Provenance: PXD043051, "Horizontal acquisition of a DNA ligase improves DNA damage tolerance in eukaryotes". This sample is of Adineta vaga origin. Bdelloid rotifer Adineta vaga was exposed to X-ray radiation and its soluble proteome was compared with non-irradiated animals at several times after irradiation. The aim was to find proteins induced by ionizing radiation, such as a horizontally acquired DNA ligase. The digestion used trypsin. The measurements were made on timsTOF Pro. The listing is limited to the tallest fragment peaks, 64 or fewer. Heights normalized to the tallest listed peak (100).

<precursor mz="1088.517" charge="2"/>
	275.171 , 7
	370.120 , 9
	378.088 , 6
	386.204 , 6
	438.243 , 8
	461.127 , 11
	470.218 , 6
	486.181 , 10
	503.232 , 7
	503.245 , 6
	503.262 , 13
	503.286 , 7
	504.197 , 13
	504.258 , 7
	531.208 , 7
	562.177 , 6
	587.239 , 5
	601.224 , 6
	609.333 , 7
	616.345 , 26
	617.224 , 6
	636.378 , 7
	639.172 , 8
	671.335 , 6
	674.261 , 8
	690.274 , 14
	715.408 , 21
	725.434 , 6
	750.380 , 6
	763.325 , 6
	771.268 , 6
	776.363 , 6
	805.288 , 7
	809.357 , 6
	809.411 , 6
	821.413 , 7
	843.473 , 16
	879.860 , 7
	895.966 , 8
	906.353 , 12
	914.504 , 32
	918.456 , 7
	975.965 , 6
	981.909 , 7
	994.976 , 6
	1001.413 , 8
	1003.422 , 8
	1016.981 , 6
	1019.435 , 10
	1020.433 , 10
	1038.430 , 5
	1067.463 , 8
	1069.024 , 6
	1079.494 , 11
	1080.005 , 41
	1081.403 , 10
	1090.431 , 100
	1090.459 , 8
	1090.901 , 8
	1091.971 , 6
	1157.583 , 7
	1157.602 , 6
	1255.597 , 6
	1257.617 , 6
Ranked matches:
1. TSEADWDTIDQAQVINDVR	near certain, 99%
Modifications: none | Chemical formula: C91H142N26O36 | Calculated mass: 2175.0080 Da | Share of listed intensity explained: 37% | Bonds covered: 10 of 18 | Observed mass: 2175.019 Da
Fragment matches: 486.181 = b5-H2O | 503.262 = y4 | 504.197 = b5 | 616.345 = y5 | 690.274 = b6 | 715.408 = y6 | 805.288 = b7 | 843.473 = y7 | 906.353 = b8 | 914.504 = y8 | 1001.413 = b9-H2O | 1019.435 = b9 | 1020.433 = b9 isotope | 1079.494 = precursor-H2O^2+ | 1080.005 = precursor-NH3^2+ | 1157.583 = y10